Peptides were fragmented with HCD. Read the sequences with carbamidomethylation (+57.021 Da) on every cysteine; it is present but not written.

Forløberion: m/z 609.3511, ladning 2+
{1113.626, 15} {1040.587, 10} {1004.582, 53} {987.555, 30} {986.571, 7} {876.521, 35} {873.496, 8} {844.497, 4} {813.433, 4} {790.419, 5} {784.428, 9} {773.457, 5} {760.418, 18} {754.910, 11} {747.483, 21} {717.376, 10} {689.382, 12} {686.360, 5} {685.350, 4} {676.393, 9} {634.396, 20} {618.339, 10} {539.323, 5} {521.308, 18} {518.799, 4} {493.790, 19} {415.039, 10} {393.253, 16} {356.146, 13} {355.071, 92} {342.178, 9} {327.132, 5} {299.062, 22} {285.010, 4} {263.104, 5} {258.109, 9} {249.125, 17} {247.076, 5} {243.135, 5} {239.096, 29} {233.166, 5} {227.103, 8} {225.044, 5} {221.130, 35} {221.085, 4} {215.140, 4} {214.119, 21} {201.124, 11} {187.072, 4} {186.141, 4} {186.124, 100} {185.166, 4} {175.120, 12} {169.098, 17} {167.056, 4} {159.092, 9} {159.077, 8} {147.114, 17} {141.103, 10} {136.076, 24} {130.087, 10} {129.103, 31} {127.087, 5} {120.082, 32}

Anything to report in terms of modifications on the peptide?
Nope.

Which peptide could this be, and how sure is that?
1. NVQELLQFVK [0.99]

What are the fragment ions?
* 147.114 = y1
* 393.253 = y3
* 521.308 = y4
* 634.396 = y5
* 747.483 = y6
* 876.521 = y7
* 1004.582 = y8
* 214.119 = b2
* 342.178 = b3
* 129.103 = y1-H2O
* 130.087 = y1-NH3
* 986.571 = y8-H2O
* 987.555 = y8-NH3
* 493.790 = y8-H2O²⁺
* 186.124 = a2
* 215.140 = internal EL-CO
* 243.135 = internal EL
* 258.109 = internal QE
* 120.082 = Imm-F

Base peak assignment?
m/z 186.124 is due to a2, that is, the first 2 residues (NV), charge 1+, minus CO.

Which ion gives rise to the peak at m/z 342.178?
m/z 342.178: b3, the first 3 residues (NVQ), charge 1+.